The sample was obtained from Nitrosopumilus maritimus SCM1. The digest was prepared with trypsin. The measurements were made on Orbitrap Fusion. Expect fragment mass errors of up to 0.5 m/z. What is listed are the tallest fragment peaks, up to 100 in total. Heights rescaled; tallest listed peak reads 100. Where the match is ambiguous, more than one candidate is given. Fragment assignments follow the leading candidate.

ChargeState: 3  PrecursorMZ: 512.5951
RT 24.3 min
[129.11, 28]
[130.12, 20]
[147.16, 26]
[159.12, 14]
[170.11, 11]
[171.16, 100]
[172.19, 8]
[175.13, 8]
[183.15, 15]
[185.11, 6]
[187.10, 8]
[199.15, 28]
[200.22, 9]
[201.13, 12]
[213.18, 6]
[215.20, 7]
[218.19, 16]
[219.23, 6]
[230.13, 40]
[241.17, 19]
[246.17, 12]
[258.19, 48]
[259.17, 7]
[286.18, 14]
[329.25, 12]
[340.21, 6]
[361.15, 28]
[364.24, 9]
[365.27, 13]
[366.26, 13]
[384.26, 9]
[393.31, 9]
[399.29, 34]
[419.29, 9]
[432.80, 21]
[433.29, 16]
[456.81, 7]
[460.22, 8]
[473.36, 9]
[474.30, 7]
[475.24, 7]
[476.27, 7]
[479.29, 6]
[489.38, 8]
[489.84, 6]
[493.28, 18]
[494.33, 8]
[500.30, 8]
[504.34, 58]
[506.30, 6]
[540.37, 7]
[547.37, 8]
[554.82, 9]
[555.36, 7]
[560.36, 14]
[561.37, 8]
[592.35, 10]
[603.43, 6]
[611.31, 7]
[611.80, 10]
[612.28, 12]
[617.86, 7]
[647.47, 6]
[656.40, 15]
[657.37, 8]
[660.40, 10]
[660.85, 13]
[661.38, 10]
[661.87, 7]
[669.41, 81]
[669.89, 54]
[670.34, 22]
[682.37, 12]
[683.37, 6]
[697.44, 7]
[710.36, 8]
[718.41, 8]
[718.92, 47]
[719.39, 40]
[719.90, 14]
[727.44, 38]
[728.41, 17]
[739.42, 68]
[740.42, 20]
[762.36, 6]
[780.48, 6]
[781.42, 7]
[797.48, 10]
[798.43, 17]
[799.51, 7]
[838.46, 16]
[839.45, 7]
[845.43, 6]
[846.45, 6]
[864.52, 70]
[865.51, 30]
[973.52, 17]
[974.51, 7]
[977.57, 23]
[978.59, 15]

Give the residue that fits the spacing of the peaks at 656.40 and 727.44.
The separation is 71.04, consistent with alanine (A) at residue mass 71.04.

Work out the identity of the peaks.
y1: 147.16
y2: 218.19
y3: 365.27
y3++: 183.15
y4: 493.28
y5: 656.40
y6: 727.44
y6++: 364.24
y7: 864.52
y7++: 432.80
y8: 977.57
y8++: 489.38
y9++: 554.82
y10++: 611.80
y11++: 669.41
y12++: 718.92
b2: 199.15
y1-H2O: 129.11
y2-NH3: 201.13
a2: 171.16
a3: 286.18
y5 isotope: 657.37
y6 isotope: 728.41
y7 isotope: 865.51
y8 isotope: 978.59

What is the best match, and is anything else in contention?
VVDNMIHAYQFAK
Reliability: high

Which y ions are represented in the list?
y1, y2, y3, y4, y5, y6, y7, y8, y9, y10, y11 and y12.

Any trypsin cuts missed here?
Missed sites: 0.